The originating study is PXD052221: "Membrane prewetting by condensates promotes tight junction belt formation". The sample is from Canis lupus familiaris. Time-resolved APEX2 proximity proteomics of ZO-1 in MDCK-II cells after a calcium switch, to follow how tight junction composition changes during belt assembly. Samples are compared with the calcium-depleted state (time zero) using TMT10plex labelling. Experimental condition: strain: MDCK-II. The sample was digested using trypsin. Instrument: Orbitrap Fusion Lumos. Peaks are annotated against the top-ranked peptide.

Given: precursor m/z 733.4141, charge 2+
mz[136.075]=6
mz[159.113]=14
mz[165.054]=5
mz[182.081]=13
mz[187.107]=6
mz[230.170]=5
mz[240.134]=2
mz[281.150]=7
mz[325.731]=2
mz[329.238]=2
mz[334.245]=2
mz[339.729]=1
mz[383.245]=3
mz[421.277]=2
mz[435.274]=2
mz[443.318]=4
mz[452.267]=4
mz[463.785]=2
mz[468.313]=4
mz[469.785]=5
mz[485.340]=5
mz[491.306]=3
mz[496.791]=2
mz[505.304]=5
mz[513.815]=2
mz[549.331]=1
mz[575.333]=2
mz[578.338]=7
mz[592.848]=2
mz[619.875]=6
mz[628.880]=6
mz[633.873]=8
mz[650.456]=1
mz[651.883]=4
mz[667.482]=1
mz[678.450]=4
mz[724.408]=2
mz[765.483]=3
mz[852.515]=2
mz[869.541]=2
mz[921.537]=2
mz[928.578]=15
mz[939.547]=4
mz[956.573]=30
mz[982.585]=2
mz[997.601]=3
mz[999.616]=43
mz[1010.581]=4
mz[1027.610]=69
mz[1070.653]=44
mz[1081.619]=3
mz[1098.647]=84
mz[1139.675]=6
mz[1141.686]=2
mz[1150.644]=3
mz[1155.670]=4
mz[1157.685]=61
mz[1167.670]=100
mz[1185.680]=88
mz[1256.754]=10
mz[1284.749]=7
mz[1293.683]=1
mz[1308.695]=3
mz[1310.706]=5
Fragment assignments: 136.075 = imm. Y; 159.113 = int(SV-CO); 182.081 = y1; 187.107 = int(SV); 230.170 = tag ion; 281.150 = y2; 329.238 = b1; 435.274 = b6 2+; 468.313 = b2-NH3; 469.785 = b7-H2O 2+; 485.340 = b2; 505.304 = b8-H2O 2+; 633.873 = b11-H2O 2+; 678.450 = b4-NH3; 724.408 = parent-H2O 2+; 765.483 = b5-NH3; 852.515 = b6-NH3; 869.541 = b6; 928.578 = a7; 939.547 = b7-NH3; 956.573 = b7; 999.616 = a8; 1010.581 = b8-NH3; 1027.610 = b8; 1070.653 = a9; 1081.619 = b9-NH3; 1098.647 = b9; 1157.685 = a10; 1167.670 = b10-H2O; 1185.680 = b10; 1256.754 = a11; 1284.749 = b11
Proposed sequence: (tmt)-VRPISSSAASVY (99%)
Mods: a TMT 6/10/11-plex tag on the N-terminus | Bond coverage: 8 of 11